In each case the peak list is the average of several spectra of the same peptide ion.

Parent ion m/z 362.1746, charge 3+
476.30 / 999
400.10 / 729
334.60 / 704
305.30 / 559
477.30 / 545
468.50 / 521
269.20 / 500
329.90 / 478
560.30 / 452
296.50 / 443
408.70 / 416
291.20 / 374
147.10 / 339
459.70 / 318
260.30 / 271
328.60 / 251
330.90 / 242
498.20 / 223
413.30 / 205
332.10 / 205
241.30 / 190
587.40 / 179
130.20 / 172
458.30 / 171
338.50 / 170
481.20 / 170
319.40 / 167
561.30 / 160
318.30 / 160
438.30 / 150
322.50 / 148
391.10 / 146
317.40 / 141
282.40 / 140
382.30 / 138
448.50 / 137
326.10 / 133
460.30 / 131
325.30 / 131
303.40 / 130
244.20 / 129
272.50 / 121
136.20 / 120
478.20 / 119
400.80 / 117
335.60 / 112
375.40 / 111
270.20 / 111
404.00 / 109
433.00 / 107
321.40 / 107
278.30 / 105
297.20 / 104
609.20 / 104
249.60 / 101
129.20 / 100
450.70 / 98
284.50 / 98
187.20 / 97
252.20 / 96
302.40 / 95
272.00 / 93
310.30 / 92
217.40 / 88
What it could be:
#1 MHPDQDTLK, 98%
Mods: none; Explained intensity: 26%; Cleavages seen: 5 of 8; Protein match: Ubiquinone/menaquinone biosynthesis C-methyltransferase UbiE (ubiE, P0A887); Location: 214-222
Fragment annotation:
147.10  y1 +K
260.30  y2 +L
476.30  y4 +DT
408.70  y7^2+ +PDQ
269.20  b2 +MH
481.20  b4 +PD
241.30  b4^2+
609.20  b5 +Q
305.30  b5^2+
413.30  b7^2+ +DT

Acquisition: Source organism: Escherichia coli. Fragmentation used: CID. Fragment m/z values are accurate only to about 0.5.